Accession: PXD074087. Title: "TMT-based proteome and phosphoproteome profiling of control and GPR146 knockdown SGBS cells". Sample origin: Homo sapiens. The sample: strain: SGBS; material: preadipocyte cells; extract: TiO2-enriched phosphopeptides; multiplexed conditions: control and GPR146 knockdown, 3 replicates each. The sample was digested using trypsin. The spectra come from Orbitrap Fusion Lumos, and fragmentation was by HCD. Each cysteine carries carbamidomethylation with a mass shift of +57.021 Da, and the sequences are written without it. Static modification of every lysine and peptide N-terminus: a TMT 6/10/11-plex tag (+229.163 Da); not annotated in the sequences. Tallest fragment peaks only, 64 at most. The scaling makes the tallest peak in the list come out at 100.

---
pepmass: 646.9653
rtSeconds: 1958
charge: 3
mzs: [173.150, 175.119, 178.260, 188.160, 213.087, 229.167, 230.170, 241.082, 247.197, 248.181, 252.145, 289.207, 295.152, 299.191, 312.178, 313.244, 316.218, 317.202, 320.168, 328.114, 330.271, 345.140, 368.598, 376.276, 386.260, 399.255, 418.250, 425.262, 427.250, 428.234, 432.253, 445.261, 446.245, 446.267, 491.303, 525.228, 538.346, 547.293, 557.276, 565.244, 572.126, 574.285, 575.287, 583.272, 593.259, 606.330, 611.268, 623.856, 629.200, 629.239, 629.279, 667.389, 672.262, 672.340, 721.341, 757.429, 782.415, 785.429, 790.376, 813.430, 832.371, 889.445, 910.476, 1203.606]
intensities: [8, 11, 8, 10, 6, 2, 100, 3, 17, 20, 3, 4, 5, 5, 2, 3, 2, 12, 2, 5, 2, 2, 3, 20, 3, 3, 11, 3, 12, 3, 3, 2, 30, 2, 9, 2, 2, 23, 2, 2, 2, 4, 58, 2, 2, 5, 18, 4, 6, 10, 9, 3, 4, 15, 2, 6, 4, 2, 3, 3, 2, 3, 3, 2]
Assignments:
ion	m/z
y1 +R	175.119
y2 +H	312.178
y3 +I	425.262
y4 +L	538.346
y5 +E	667.389
y6 +D	782.415
y7 +Q	910.476
b2 +S[Phospho]Q	525.228
b3 +M[Oxidation]	672.262
y2-NH3	295.152
b2-H3PO4	427.250
b3-H3PO4	574.285
b5-H3PO4	832.371
intact tag	230.170
Likeliest peptide: S[Phospho]QM[Oxidation]EEVQDELIHR, highly likely
Modifications: phosphorylation on S1 and oxidation on M3 | Elemental formula: C74[13C]4H129N21[15N]O31PS | Theoretical neutral mass: 1937.8757 Da | From protein: Epidermal growth factor receptor kinase substrate 8 (EPS8, Q12929) | Protein positions: 685-697 | Neutral mass: 1937.874 Da | Order not shown by the fragments: S1-Q2, E4-V6